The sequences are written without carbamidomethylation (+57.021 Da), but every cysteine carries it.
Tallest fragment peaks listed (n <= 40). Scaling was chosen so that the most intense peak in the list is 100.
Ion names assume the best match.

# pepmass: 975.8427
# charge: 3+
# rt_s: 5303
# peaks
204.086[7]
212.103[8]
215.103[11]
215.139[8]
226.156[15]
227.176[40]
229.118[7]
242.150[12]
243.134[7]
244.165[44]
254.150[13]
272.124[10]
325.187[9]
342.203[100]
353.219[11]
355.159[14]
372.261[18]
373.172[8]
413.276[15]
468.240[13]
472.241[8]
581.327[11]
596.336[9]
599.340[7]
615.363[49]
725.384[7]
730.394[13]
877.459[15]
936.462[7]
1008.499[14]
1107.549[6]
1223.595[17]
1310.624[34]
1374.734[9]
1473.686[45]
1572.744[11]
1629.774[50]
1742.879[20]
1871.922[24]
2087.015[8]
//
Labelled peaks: b3 (342.203); y14 (1629.774); y5 (615.363); y12 (1473.686); y2 (244.165); b2 (227.176); y11 (1310.624); y3 (372.261); y10 (1223.595); y2-H2O (226.156); y7 (877.459); y8 (1008.499); y6 (730.394); IQ internal (242.150); y13 (1572.744); b6-H2O (581.327); DV internal (215.103); DVG internal (272.124); DVGT internal (373.172); TI internal (215.139); QTIE internal (472.241); LD internal (229.118); IE internal (243.134); y16^2 (936.462); b6 (599.340); y19^2 (1107.549)
Top candidate: LLDVGTIQTIELGVYSSQMFDGWKPK
Est. probability: 0.99
Alternatives: nothing close
Chemical formula: C134H209N31O40S
Theoretical neutral mass: 2924.4994 Da
Share of listed intensity explained: 77%
Backbone bonds with an ion: 16 of 25
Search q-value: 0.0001
Protein match: Uncharacterized protein (DPMN_153675, A0A9D4FJS1)
Taxon: Dreissena polymorpha
Observed mass: 2924.506 Da

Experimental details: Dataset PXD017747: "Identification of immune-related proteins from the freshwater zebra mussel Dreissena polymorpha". Organism: Dreissena polymorpha. Digestion of the proteins employed trypsin. The peptides were measured on Q Exactive HF.